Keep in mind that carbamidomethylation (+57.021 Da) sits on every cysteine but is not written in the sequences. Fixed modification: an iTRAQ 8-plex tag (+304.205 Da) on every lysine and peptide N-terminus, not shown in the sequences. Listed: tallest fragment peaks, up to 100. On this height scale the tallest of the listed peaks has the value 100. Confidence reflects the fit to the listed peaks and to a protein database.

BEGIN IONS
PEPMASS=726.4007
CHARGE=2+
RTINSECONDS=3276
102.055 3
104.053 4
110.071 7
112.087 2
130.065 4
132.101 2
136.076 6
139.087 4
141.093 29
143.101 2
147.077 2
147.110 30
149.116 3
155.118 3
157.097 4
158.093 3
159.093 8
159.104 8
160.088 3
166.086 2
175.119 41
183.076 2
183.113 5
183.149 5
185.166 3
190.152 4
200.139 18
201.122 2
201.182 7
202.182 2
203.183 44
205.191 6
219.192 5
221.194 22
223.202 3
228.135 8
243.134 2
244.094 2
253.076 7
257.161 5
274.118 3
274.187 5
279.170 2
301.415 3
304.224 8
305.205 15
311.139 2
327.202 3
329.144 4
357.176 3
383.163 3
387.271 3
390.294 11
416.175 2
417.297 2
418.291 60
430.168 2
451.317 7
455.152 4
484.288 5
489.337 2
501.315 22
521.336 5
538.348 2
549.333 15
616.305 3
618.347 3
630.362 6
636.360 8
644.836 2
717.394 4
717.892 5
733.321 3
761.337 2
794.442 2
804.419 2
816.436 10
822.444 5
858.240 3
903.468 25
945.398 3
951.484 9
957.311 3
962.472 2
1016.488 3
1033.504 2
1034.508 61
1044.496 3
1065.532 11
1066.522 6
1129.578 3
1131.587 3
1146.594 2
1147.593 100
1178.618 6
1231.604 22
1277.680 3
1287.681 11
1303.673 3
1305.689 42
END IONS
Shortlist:
1) LMSWENLVR, 0.99
Modified residues: only the fixed ones; Calculated mass: 1450.7909 Da; Precursor mass error: -2.8 ppm; Explained intensity: 39%; Bond coverage: 8 of 8; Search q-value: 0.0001; Observed mass: 1450.787 Da; Termini: one end was not made by the enzyme
Peak identities: {"y1": 175.12, "y2": 274.19, "y3": 387.27, "y4": 501.32, "y5": 630.36, "y6": 816.44, "y7": 903.47, "y8": 1034.51, "b1": 418.29, "b2": 549.33, "b3": 636.36, "b4": 822.44, "b5": 951.48, "b6": 1065.53, "b7": 1178.62, "b8": 1277.68, "y1-NH3": 158.09, "y2-NH3": 257.16, "y4-NH3": 484.29, "y8-H2O": 1016.49, "a2": 521.34, "precursor-H2O++": 717.39, "precursor-NH3++": 717.89, "int(NLV)": 327.20, "int(ENL)": 357.18, "int(WEN)": 430.17, "imm. E": 102.06, "imm. M": 104.05, "imm. R-NH3": 112.09, "imm. W": 159.09}

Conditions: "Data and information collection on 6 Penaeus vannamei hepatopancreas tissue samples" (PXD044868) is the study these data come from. organism=Penaeus vannamei. Sample conditions: material: hepatopancreas; treatment: white spot syndrome virus infection; time: 12 h post infection. The proteins were cleaved with trypsin. MS/MS acquired on Q Exactive HF.